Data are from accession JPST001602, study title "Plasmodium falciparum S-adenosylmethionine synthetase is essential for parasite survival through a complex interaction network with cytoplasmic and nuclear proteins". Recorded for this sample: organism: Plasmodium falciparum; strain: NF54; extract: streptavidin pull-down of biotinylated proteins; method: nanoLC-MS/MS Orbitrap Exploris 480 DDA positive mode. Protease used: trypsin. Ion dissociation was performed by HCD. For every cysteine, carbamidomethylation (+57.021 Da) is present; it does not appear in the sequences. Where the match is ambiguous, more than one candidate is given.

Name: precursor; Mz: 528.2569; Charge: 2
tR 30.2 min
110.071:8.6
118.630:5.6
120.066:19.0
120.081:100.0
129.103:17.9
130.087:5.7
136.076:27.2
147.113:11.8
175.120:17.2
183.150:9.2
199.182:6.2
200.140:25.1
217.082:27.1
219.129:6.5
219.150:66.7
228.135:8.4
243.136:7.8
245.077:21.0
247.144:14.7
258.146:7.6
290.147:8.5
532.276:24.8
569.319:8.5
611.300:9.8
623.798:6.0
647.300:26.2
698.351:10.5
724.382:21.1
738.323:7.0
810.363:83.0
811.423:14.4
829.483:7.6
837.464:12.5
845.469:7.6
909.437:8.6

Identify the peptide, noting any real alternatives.
DELEFFQK - 98%

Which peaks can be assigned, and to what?
120.081	imm F
217.082	a2
245.077	b2
129.103	y1-18
147.113	y1
698.351	y5
258.146	y2-17
130.087	y1-17

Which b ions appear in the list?
b2.